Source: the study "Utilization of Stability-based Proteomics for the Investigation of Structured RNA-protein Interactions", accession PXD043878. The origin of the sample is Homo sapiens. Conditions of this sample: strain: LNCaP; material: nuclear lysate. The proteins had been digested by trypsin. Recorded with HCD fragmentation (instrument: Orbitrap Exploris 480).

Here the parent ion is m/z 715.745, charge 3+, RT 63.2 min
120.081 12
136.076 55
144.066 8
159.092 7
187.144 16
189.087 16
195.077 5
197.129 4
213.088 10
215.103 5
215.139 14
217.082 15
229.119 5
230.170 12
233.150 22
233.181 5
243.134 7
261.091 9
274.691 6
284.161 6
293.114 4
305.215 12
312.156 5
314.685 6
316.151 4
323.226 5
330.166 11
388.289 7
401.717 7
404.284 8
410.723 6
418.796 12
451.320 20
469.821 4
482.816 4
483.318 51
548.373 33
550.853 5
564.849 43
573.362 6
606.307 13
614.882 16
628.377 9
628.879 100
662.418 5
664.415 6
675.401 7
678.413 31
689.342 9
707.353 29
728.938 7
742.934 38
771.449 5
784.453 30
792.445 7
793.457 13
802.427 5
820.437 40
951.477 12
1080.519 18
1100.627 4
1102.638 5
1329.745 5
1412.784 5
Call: [TMTpro]-VK[TMTpro]EYQVETIVDTL
Certainty: 99%
Mods: a TMTpro tag on the N-terminus and a TMTpro tag on K2
Calculated monoisotopic mass: 2144.2226 Da
Bonds covered: 9 of 12
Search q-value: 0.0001
Peptide ends: one end was not made by the enzyme
Peak annotations: {"233.15": "y2", "404.28": "b1", "418.80": "b2(2+)", "483.32": "b3(2+)", "564.85": "b4(2+)", "628.88": "b5(2+)", "678.41": "b6(2+)", "742.93": "b7(2+)", "793.46": "b8(2+)", "215.14": "y2-18", "330.17": "y3-18", "784.45": "b8-18(2+)", "189.09": "DT-28 internal", "215.10": "VD internal", "217.08": "DT internal", "229.12": "VE internal", "293.11": "EY internal", "316.15": "VDT internal", "136.08": "imm(Y)", "305.22": "cleaved tag"}